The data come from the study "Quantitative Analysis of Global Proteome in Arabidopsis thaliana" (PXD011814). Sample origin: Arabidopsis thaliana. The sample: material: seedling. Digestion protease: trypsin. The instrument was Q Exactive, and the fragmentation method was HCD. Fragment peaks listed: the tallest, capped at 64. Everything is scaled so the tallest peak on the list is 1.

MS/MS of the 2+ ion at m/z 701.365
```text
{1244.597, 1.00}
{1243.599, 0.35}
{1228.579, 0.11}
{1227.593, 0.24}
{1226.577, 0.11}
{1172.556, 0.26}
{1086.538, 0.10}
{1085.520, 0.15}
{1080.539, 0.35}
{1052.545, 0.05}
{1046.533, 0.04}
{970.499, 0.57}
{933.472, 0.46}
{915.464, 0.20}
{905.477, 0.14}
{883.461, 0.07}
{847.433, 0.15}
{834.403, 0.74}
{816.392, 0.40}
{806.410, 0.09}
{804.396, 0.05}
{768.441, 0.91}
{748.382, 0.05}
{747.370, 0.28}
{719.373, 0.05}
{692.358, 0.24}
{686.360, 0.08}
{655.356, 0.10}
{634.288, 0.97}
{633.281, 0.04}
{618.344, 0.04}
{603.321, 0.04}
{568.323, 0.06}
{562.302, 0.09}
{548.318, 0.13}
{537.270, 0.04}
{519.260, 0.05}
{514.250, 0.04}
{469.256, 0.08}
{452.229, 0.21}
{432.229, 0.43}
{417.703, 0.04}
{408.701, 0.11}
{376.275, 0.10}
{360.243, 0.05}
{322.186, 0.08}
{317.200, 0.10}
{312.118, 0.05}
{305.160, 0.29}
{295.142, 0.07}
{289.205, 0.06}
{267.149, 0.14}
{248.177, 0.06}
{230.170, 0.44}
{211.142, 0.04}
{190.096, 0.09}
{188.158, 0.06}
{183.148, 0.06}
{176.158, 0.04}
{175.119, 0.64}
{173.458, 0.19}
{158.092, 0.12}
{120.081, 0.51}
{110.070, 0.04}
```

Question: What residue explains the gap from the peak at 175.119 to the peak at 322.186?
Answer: With a residue mass of 147.068, phenylalanine (F) matches the gap of 147.067.

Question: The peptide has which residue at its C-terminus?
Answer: Arginine, R.

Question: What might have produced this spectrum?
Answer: (+229.16)-SDSDLSVFFR (99%)

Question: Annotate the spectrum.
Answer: 120.081 immonium F | 158.092 y1-17 | 175.119 y1 | 230.170 intact tag | 267.149 internal FF-28 | 289.205 a1 | 295.142 internal FF | 305.160 y2-17 | 317.200 b1 | 322.186 y2 | 432.229 b2 | 452.229 y3-17 | 469.256 y3 | 519.260 b3 | 568.323 y4 | 634.288 b4 | 655.356 y5 | 692.358 parent-18^2 | 719.373 a5 | 747.370 b5 | 768.441 y6 | 806.410 a6 | 816.392 b6-18 | 834.403 b6 | 883.461 y7 | 905.477 a7 | 915.464 b7-18 | 933.472 b7 | 970.499 y8 | 1052.545 a8 | 1080.539 b8 | 1085.520 y9